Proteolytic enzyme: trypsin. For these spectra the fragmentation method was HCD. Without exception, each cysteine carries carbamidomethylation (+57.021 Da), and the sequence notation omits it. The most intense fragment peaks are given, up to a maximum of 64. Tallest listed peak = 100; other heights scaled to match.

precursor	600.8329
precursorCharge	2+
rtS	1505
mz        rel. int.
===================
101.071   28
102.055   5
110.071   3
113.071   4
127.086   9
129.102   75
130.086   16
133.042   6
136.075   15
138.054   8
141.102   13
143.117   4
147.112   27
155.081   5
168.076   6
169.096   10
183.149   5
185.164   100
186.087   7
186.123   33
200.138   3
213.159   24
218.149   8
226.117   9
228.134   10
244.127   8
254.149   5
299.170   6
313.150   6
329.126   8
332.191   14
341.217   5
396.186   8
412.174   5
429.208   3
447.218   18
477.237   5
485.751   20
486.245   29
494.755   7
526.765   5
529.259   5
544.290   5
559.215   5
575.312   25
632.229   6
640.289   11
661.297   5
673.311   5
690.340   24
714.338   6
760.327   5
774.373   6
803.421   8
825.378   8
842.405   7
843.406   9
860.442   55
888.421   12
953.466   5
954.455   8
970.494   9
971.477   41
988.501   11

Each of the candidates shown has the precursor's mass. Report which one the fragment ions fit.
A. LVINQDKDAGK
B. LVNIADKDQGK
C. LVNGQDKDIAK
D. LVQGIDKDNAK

D - LVQGIDKDNAK.

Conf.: secure
Fragment matches: Q immonium (101.071) | y1-H2O (129.102) | y1-NH3 (130.086) | y1 (147.112) | a2 (185.164) | internal-QG (186.087) | y2-H2O (200.138) | b2 (213.159) | y2 (218.149) | internal-VQ (228.134) | internal-DK (244.127) | internal-QGI (299.170) | y3 (332.191) | b3 (341.217) | y4-H2O (429.208) | y4 (447.218) | y9-H2O 2+ (485.751) | y9-NH3 2+ (486.245) | y9 2+ (494.755) | y10 2+ (544.290) | y5 (575.312) | y6-NH3 (673.311) | y6 (690.340) | y7 (803.421) | y8 (860.442) | y9-H2O (970.494) | y9-NH3 (971.477) | y9 (988.501)